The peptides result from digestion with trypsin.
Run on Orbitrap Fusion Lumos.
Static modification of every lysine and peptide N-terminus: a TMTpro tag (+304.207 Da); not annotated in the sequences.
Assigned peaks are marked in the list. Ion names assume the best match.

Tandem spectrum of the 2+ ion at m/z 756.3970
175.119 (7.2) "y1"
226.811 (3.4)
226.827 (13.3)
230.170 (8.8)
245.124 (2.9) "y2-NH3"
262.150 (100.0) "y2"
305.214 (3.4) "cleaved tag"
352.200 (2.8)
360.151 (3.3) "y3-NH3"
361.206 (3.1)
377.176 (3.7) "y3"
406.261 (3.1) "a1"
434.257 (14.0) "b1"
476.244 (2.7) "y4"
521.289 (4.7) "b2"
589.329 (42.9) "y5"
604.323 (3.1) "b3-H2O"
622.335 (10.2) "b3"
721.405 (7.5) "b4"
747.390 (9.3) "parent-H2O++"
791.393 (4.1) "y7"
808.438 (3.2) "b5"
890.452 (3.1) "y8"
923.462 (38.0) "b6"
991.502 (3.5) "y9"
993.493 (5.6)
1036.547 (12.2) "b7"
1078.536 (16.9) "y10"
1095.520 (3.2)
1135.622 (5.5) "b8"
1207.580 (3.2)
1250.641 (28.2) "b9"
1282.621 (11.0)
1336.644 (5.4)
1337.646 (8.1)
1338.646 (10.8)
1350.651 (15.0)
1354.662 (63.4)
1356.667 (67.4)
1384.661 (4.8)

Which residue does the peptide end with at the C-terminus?
Arginine, i.e. R.

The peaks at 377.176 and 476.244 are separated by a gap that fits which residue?
It works out to 99.068, which fits valine (V) (residue mass 99.068).

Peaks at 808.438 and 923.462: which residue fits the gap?
The difference is 115.024, which corresponds to aspartate (D), residue mass 115.027.

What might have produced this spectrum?
ESTVSDIVDSR
Confidence: very high

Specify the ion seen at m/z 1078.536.
The peak at m/z 1078.536 belongs to y10, i.e. the last 10 residues (STVSDIVDSR), charge 1+.

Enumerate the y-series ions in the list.
y1, y2, y3, y4, y5, y7, y8, y9 and y10.

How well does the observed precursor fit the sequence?
Calculated m/z: 756.3973; error: -0.3 ppm.